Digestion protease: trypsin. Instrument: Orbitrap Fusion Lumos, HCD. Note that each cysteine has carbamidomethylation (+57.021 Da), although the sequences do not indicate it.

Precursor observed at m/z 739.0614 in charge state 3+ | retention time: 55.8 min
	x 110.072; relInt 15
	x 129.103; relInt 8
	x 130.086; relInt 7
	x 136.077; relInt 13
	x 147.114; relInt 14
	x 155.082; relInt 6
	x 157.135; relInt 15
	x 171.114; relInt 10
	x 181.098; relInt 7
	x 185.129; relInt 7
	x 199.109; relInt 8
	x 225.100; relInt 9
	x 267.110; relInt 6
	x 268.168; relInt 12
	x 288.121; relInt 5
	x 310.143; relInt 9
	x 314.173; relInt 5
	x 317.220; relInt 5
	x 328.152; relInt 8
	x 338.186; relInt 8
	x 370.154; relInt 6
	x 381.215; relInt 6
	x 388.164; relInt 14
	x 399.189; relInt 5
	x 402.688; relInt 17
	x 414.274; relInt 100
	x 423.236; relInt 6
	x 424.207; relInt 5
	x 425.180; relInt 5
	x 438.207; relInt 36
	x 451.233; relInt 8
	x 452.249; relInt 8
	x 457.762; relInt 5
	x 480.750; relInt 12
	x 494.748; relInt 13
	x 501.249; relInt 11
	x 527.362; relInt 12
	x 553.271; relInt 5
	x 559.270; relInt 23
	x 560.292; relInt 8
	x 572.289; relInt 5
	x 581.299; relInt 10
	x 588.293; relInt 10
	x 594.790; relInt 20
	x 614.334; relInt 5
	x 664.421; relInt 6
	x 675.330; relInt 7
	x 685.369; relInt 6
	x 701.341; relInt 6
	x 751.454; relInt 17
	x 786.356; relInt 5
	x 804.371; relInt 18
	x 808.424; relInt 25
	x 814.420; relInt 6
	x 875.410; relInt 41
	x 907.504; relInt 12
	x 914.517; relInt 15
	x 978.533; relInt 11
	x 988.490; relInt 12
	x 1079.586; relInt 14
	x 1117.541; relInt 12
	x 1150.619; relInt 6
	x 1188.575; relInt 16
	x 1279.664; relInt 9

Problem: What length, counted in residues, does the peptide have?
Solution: Residues: 20.

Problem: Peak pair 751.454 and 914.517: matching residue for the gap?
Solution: The observed gap, 163.063, agrees with the residue mass of tyrosine (Y), 163.063.

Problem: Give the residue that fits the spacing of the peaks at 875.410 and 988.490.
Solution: Taking the difference yields 113.080, in agreement with leucine or isoleucine (L/I), residue mass 113.084.

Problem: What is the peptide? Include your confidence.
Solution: ALEHHSEAIEALYSHIPGLK, confident, 99%

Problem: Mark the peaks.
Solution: 110.072 -> imm H, 129.103 -> y1-H2O, 130.086 -> y1-NH3, 136.077 -> imm Y, 147.114 -> y1, 155.082 -> int(PG), 157.135 -> a2, 171.114 -> int(GL), 185.129 -> b2, 225.100 -> int(HS), 267.110 -> int(EH), 268.168 -> int(IPG), 288.121 -> int(SEA), 314.173 -> b3, 317.220 -> y3, 338.186 -> int(SHI), 370.154 -> int(YSH-H2O), 388.164 -> int(YSH), 402.688 -> b7++, 414.274 -> y4, 423.236 -> a4, 425.180 -> int(HSEA), 438.207 -> b8++, 451.233 -> b4, 457.762 -> y8++, 494.748 -> b9++, 501.249 -> int(LYSH), 527.362 -> y5, 559.270 -> b10++, 588.293 -> b5, 594.790 -> b11++, 664.421 -> y6, 675.330 -> b6, 751.454 -> y7, 786.356 -> b7-H2O, 804.371 -> b7, 875.410 -> b8, 914.517 -> y8, 988.490 -> b9, 1117.541 -> b10, 1188.575 -> b11

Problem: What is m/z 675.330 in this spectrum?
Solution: The signal at m/z 675.330 corresponds to b6, namely the first 6 residues (ALEHHS), charge 1+.

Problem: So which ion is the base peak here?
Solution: m/z 414.274: y4, the last 4 residues (PGLK), charge 1+.

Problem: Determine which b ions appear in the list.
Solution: b2, b3, b4, b5, b6, b7, b8, b9, b10 and b11.

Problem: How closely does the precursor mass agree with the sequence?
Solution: Theoretical m/z = 739.0550, thus error = +8.6 ppm.